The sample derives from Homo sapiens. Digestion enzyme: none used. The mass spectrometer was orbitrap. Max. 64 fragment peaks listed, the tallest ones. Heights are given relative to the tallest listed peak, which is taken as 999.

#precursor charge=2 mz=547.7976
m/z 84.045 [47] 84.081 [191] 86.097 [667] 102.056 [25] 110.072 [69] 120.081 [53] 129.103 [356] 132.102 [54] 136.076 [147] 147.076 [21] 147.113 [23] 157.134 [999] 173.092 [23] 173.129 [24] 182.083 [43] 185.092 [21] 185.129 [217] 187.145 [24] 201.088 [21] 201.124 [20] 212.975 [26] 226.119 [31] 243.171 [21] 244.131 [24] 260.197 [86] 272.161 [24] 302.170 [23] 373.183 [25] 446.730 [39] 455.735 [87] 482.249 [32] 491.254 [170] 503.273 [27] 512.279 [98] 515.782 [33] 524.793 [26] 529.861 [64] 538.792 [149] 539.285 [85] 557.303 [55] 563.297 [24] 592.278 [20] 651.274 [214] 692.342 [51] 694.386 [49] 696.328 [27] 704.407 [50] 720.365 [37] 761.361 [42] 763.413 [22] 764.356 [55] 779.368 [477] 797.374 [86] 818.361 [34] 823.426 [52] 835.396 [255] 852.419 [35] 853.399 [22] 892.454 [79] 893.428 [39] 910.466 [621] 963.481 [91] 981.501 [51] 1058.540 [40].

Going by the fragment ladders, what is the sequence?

Neutral precursor mass: 1093.581 Da, from m/z 547.7976 at charge 2+.

The y-ion series, read from the C-terminus, with a start of 19.018 (water plus a proton):
y1 132.102: +113.084 = L/I
y2 260.197: +128.095 = K
y? 694.386: +434.189 = an unassigned stretch
y? 823.426: +129.040 = E
y? 910.466: +87.040 = S
Interval from the last y ion to the full peptide (MH+): 184.12 = perhaps A + L/I (order unknown)

b series, read from the N-terminus, beginning at a proton (1.007):
b2 185.129: +184.122 = perhaps A + L/I (order unknown)
b3 272.161: +87.032 = S
b5 557.303: +285.142 = perhaps E + R, or V + W (order unknown)
b6 720.365: +163.062 = Y
b7 835.396: +115.031 = D
b8 963.481: +128.085 = K
Going from the last b ion to the whole peptide (MH+ minus water): 113.10 = L/I

Across the two ladders, b 557.303 to the complement of y 694.386: 156.09 = R

These singly charged ions give only part of the sequence: [184.122]SERYDKL. L stands for leucine or isoleucine, which have the same mass.

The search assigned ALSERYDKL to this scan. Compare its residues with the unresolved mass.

- AL: calculated 184.121, observed 184.122
The whole peptide comes to 1093.577 Da, against 1093.581 measured.

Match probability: 0.99
Matched peaks: 84.045 is imm. E-H2O | 84.081 is imm. K-NH3 | 86.097 is imm. L/I | 102.056 is imm. E | 132.102 is y1 | 136.076 is imm. Y | 157.134 is a2 | 173.129 is int(LS-CO) | 185.129 is b2 | 201.124 is int(LS) | 243.171 is y2-NH3 | 244.131 is int(DK) | 260.197 is y2 | 272.161 is b3 | 373.183 is int(SER) | 446.730 is y7-H2O++ | 455.735 is y7++ | 482.249 is b8++ | 503.273 is y8-H2O++ | 512.279 is y8++ | 538.792 is precursor-H2O++ | 539.285 is precursor-NH3++ | 557.303 is b5 | 563.297 is int(RYDK) | 694.386 is y5 | 720.365 is b6 | 818.361 is b7-NH3 | 823.426 is y6 | 835.396 is b7 | 892.454 is y7-H2O | 893.428 is y7-NH3 | 910.466 is y7 | 963.481 is b8